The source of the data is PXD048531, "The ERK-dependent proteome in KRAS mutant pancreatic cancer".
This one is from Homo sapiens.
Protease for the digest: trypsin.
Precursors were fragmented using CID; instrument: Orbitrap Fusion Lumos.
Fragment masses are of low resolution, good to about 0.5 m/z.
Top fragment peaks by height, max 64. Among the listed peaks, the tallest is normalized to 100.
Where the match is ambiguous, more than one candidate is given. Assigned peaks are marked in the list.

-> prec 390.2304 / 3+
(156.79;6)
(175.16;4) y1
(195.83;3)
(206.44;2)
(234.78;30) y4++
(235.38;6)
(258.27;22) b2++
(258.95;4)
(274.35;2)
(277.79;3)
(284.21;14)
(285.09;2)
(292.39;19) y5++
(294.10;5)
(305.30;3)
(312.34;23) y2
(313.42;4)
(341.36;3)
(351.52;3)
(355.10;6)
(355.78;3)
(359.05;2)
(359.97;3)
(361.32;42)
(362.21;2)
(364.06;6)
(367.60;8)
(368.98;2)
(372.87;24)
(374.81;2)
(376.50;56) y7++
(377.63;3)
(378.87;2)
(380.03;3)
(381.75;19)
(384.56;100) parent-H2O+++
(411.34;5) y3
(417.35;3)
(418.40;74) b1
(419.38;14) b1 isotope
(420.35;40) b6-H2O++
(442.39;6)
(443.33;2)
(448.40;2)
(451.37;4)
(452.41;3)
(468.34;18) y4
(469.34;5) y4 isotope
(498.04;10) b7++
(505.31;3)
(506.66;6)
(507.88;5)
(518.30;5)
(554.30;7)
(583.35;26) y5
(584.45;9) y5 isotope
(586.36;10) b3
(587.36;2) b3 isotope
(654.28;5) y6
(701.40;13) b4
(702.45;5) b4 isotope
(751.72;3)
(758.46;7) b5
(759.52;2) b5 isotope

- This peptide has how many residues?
  Its length is 8 residues.

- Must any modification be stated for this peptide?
  Yes, the peptide carries a TMTpro tag on the N-terminus.

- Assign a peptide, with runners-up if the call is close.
  [TMTpro]-IPADGVHR [0.99]

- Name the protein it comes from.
  Histone-lysine N-methyltransferase 2A (KMT2A, Q03164), residues 1393 to 1400.

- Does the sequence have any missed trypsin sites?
  None.

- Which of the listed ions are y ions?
  y1, y2, y3, y4, y5, y6 and y7.